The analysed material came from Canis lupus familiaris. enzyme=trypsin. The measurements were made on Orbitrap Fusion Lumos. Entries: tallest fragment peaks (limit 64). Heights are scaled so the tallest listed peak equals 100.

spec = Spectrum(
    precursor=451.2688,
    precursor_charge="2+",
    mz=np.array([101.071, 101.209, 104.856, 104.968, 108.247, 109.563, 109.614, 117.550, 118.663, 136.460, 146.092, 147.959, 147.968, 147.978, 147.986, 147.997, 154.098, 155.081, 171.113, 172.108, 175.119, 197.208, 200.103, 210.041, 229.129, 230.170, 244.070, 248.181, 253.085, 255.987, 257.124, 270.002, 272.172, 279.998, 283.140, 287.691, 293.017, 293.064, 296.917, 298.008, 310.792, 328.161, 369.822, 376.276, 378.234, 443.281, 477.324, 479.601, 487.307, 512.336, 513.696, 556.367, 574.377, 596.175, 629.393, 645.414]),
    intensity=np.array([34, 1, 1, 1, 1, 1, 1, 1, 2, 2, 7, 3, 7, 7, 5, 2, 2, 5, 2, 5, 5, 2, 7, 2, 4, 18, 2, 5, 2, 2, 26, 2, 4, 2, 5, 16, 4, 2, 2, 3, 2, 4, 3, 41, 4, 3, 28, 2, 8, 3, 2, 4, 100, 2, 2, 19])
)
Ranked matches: {"GAQAPTK[TMT6plex]": 0.90}
Molecular formula: C36[13C]4H69N10[15N]O12; Mass error: -0.1 ppm; Share of listed intensity explained: 67%; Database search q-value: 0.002; Neutral mass: 900.523 Da
Matched peaks: 376.276: y1+, 477.324: y2+, 574.377: y3+, 645.414: y4+, 257.124: b3+, 328.161: b4+, 556.367: y3-H2O+, 378.234: y5-H2O++, 101.071: a2+, 229.129: a3+, 172.108: internal AQ-CO, 200.103: internal AQ, 230.170: cleaved tag